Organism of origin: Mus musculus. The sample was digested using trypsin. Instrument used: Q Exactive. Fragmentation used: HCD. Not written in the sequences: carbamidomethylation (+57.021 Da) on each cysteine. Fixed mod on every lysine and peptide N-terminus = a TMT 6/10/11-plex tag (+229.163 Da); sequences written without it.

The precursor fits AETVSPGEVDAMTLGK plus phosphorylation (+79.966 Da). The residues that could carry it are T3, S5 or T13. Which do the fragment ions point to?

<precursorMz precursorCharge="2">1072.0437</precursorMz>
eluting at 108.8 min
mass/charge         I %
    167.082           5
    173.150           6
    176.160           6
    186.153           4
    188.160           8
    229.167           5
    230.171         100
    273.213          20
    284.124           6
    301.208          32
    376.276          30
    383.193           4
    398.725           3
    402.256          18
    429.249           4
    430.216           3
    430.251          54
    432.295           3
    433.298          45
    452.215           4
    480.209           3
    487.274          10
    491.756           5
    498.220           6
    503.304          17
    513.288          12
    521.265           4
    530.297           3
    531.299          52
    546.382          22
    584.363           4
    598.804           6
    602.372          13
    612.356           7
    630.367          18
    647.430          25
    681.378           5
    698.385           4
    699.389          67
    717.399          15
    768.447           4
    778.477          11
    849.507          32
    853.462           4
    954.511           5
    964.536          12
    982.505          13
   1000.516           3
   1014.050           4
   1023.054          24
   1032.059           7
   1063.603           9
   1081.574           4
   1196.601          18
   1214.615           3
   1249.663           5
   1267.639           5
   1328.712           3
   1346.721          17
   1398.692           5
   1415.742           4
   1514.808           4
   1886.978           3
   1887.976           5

The peptide is AETVS(+79.97)PGEVDAMTLGK, with the modification on S5. The signal assigned to b3 at 531.299 and b4 at 630.367 is compatible with S5 and not with T3. Ion evidence (y4 at 647.430, y6 at 849.507 and y11 at 1346.721) fits S5, not T13.

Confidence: 99%
Ion assignments: [(376.276, "y1"), (433.298, "y2"), (546.382, "y3"), (647.430, "y4"), (778.477, "y5"), (849.507, "y6"), (964.536, "y7"), (1063.603, "y8"), (1249.663, "y10"), (1346.721, "y11"), (301.208, "b1"), (430.251, "b2"), (531.299, "b3"), (630.367, "b4"), (1328.712, "y11-18"), (1415.742, "y12-98"), (1514.808, "y13-98"), (513.288, "b3-18"), (612.356, "b4-18"), (699.389, "b5-98"), (853.462, "b7-98"), (982.505, "b8-98"), (1081.574, "b9-98"), (1196.601, "b10-98"), (1267.639, "b11-98"), (1398.692, "b12-98"), (273.213, "a1"), (402.256, "a2"), (503.304, "a3"), (602.372, "a4"), (1023.054, "prec-98^2+"), (284.124, "int. PGE"), (383.193, "int. PGEV"), (498.220, "int. PGEVD"), (230.171, "intact tag")]